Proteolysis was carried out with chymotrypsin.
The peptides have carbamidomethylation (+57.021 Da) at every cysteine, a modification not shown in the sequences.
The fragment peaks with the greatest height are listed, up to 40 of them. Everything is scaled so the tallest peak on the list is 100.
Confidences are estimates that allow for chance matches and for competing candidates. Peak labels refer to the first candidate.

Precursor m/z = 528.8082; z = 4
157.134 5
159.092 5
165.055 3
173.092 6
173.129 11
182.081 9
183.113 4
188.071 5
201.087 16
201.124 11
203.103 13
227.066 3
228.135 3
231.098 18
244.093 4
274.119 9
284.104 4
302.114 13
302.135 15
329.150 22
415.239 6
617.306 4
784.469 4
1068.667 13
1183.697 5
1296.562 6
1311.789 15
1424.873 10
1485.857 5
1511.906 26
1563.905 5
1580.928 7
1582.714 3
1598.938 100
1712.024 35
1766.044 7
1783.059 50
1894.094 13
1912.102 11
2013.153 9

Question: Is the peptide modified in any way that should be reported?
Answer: No, none.

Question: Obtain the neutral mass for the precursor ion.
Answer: The neutral mass is 2111.204 Da, from (m/z − 1.00728) × 4.

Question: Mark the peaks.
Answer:
EA-CO internal: 173.092
a2: 173.129
b2-H2O: 183.113
EA internal: 201.087
b2: 201.124
TE-CO internal: 203.103
TE internal: 231.098
TEA internal: 302.135
y8: 784.469
y10: 1068.667
y11: 1183.697
y12: 1311.789
y13: 1424.873
y14: 1511.906
y15-H2O: 1580.928
y15: 1598.938
y16: 1712.024
y17-NH3: 1766.044
y17: 1783.059
y18-H2O: 1894.094
y18: 1912.102
y19: 2013.153

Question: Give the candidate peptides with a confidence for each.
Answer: VTEAISSIKDRKGPSRAAIL [almost certain]

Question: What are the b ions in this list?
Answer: b2.

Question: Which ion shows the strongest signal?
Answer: For m/z 1598.938, the assignment is y15: the last 15 residues (SSIKDRKGPSRAAIL), charge 1+.